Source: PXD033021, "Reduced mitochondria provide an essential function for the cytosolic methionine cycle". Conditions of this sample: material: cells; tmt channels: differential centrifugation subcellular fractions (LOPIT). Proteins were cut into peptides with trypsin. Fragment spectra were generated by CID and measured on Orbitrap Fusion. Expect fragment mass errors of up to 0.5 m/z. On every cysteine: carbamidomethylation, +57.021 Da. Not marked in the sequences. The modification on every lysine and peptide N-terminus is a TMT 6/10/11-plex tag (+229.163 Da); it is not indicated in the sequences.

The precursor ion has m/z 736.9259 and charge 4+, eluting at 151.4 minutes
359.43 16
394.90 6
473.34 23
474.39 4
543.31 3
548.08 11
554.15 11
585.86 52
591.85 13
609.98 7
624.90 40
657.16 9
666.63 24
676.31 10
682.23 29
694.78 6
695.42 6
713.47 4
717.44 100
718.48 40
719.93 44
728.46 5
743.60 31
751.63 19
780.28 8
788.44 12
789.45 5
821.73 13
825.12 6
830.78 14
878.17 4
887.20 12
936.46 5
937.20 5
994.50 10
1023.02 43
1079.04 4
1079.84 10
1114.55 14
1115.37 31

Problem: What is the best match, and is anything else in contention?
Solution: KCDAADVIGLGTLVDGLAPFPK
Est. probability: 99%

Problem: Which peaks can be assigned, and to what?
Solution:
- y5(2+), 394.90
- y2, 473.34
- y2 iso1, 474.39
- b7(2+), 609.98
- b8(2+), 666.63
- b9(2+), 694.78
- y12-H2O(2+), 713.47
- y4, 717.44
- y4 iso1, 718.48
- b10(2+), 751.63
- b11(2+), 780.28
- y5, 788.44
- y5 iso1, 789.45
- b12-H2O(2+), 821.73
- b12(2+), 830.78
- b13-H2O(2+), 878.17
- b13(2+), 887.20
- b14(2+), 936.46
- b15(2+), 994.50
- b16(2+), 1023.02
- b17(2+), 1079.04
- b18(2+), 1114.55

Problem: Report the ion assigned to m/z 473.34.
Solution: m/z 473.34, ion y2, the last 2 residues (PK), charge 1+.